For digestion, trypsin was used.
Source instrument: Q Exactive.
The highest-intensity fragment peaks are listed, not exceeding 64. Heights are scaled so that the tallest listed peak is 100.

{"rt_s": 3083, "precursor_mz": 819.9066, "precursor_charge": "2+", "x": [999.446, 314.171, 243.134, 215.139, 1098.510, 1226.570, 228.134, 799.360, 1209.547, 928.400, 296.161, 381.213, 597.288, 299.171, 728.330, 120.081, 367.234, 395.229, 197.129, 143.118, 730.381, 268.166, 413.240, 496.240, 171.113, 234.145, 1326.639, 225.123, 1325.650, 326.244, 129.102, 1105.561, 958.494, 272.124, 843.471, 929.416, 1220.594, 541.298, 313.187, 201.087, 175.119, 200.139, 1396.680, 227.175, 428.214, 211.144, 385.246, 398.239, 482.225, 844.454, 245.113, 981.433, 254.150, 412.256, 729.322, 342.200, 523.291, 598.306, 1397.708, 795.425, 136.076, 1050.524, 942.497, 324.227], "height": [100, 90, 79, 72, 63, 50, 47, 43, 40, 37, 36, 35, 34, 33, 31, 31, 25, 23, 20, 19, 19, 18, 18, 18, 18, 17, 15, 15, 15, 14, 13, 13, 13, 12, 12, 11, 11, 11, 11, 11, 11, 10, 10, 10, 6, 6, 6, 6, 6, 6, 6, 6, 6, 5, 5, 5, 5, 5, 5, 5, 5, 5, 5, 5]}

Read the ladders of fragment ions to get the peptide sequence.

Taking the precursor at m/z 819.9066 with its charge of 2+, we get a neutral mass of 1637.799 Da.

y ions: C-terminus first, starting mass water plus a proton (19.018):
y2 234.145: +215.127 = a gap, perhaps K + S
y3 381.213: +147.068 = F
y4 496.240: +115.027 = D
y5 597.288: +101.048 = T
y6 728.330: +131.042 = M
y7 799.360: +71.030 = A
y8 928.400: +129.040 = E
y9 999.446: +71.046 = A
y10 1098.510: +99.064 = V
y11 1226.570: +128.060 = Q
y12 1325.650: +99.080 = V
y13 1396.680: +71.030 = A
From the last y ion to the whole peptide (MH+): 242.13 = a gap, perhaps E + L/I, or K + N

In the b series, reading runs from the N-terminus and begins at a proton (1.007):
b2 243.134: +242.127 = a gap, perhaps E + L/I, or K + N
b3 314.171: +71.037 = A
b4 413.240: +99.069 = V
b5 541.298: +128.058 = Q

Result: (242.127 Da)AVQVAEAMTDF(215.127 Da), incomplete where a mass is shown.

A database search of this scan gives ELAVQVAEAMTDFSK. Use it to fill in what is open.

242.127: EL, 242.127 by calculation
215.127: SK, 215.127 by calculation
Peptide mass: 1637.797 Da (calculated).

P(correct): 99%
Identified fragments: 999.446 [y9]; 314.171 [b3]; 243.134 [b2]; 215.139 [a2]; 1098.510 [y10]; 1226.570 [y11]; 228.134 [internal VQ]; 799.360 [y7]; 1209.547 [y11-NH3]; 928.400 [y8]; 296.161 [b3-H2O]; 381.213 [y3]; 597.288 [y5]; 299.171 [internal AVQ]; 728.330 [y6]; 120.081 [F immonium]; 395.229 [b4-H2O]; 143.118 [internal AV-CO]; 413.240 [b4]; 496.240 [y4]; 171.113 [internal AV]; 234.145 [y2]; 225.123 [b2-H2O]; 1325.650 [y12]; 129.102 [y1-H2O]; 272.124 [internal AEA]; 541.298 [b5]; 201.087 [internal AE]; 200.139 [internal VQ-CO]; 1396.680 [y13]; 428.214 [internal QVAE]; 385.246 [a4]; 398.239 [internal AVQV]; 981.433 [y9-H2O]; 412.256 [internal LAVQ]; 523.291 [b5-H2O]